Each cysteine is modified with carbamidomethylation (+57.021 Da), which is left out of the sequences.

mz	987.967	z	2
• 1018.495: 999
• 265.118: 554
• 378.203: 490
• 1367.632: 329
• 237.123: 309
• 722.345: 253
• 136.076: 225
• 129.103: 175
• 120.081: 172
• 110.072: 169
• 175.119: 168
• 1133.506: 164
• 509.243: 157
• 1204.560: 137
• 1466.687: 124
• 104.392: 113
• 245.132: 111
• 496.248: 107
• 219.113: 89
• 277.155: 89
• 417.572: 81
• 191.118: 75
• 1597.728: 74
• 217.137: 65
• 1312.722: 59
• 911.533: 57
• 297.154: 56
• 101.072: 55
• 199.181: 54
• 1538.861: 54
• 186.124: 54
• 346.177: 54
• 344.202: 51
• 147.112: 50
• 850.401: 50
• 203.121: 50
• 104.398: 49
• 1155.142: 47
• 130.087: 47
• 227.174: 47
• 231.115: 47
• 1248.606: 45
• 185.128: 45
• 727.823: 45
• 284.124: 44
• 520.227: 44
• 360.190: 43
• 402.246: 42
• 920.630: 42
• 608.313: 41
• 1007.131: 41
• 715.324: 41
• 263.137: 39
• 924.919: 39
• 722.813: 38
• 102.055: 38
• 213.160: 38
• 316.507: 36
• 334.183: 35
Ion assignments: 175.119: y_1; 496.248: y_4; 722.345: y_6; 850.401: y_7; 1018.495: y_9; 1133.506: y_10; 1204.560: y_11; 1367.632: y_12; 1466.687: y_13; 1597.728: y_14; 265.118: b_2; 378.203: b_3; 509.243: b_4; 608.313: b_5; 360.190: b_3-H2O; 237.123: a_2; 203.121: internal-MV-CO; 217.137: internal-LM-CO; 231.115: internal-MV; 245.132: internal-LM; 263.137: internal-VY; 277.155: internal-YL; 284.124: internal-ADP; 297.154: internal-PAQ; 344.202: internal-LMV; 101.072: imm(Q); 102.055: imm(E); 136.076: imm(Y)
Match: TYLMVYADPAQPEAYSR
Reliability: 0.99
Alternatives: -
Elemental formula: C89H131N21O28S
Calculated monoisotopic mass: 1973.9193 Da
Intensity explained: 71%
Bonds covered: 11 of 16
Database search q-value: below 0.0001
From protein: Anthranilate synthase component 1 (trpE, A0ABR4RLE2)
Location: 175-191
Organism: Bordetella bronchiseptica
Measured neutral mass: 1973.919 Da
Residues whose order the peaks leave open: T1-Y2, P9-A10, P12-E13, A14-S16

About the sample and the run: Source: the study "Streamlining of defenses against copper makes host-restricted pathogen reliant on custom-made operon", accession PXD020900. Biological source: Bordetella bronchiseptica. Conditions of this sample: material: cells; medium: Stainer-Scholte medium. The digesting enzyme was trypsin. Which instrument? Q Exactive.